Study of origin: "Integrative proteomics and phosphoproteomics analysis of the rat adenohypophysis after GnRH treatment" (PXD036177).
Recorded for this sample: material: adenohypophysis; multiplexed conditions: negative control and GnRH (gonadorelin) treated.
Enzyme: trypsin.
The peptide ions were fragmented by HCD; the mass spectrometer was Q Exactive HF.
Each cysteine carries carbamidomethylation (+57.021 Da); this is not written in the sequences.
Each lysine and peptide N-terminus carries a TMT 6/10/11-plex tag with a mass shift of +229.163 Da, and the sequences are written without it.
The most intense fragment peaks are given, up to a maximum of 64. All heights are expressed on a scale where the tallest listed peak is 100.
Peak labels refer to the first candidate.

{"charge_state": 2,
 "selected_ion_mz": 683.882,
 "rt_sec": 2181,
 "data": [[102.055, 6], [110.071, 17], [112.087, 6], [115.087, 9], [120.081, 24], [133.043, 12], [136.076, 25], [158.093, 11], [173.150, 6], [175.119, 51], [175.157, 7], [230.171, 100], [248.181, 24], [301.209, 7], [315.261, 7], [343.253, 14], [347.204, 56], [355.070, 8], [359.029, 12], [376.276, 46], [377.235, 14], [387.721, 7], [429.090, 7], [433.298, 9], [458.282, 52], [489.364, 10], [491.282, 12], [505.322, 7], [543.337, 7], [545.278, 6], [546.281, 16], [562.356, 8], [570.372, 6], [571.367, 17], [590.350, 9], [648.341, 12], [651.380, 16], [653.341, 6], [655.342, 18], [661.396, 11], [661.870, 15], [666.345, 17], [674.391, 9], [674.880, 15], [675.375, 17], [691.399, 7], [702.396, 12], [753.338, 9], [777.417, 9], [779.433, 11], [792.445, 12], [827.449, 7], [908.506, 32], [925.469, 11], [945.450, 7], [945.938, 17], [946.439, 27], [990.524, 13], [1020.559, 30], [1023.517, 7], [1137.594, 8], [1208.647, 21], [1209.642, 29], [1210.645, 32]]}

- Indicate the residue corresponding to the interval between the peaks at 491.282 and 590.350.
  gap=99.068; residue=valine (V); residue mass=99.068

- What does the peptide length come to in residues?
  10 residues in total.

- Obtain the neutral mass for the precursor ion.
  M = (m/z − 1.00728) × 2 = 1365.749 Da.

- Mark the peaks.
  y1+ +R 175.12
y3+ +TA 347.20
y7+ 777.42
y9+ +NV 990.52
b2+ +FN 491.28
b3+ +V 590.35
b4+ +T 691.40
b5+ +T 792.45
b7+ +ID 1020.56
y1-NH3+ 158.09
a3+ 562.36
prec-H2O++ 674.88
imm(R-NH3) 112.09
imm(F) 120.08
tag ion 230.17

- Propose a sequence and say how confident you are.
    FNVTTIDTAR	99%

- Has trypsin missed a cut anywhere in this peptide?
  Missed cleavages: none.

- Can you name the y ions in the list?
  y1, y3, y7 and y9.

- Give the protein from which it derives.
  Chloride intracellular channel protein 2 (Clic2, Q5M883), residues 47 to 56.

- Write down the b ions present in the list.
  b2, b3, b4, b5 and b7.